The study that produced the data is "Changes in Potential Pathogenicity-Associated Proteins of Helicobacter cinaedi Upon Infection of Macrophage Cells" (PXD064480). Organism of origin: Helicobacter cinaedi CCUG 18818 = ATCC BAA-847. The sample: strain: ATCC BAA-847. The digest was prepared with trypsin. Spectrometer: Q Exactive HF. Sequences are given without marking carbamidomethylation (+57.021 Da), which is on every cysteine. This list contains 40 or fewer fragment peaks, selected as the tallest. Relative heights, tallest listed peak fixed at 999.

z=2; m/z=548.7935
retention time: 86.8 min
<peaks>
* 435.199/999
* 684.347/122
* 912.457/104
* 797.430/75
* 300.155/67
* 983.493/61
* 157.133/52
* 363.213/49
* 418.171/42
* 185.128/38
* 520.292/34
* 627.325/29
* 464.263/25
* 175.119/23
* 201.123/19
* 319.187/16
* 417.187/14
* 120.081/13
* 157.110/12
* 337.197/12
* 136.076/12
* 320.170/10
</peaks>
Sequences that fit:
#1 IADLGYAFAR: 99%
Modifications: none
Calculated monoisotopic mass: 1095.5713 Da
Share of listed intensity explained: 35%
Backbone bonds with an ion: 7 of 9
Precursor neutral mass: 1095.572 Da
Residues whose order the peaks leave open: A7-A9
Peak annotations: Imm-F at 120.081; Imm-Y at 136.076; y1-H2O+ at 157.110; a2+ at 157.133; y1+ at 175.119; b2+ at 185.128; b3+ at 300.155; y4+ at 464.263; y5+ at 627.325; y6+ at 684.347; y7+ at 797.430; y8+ at 912.457; y9+ at 983.493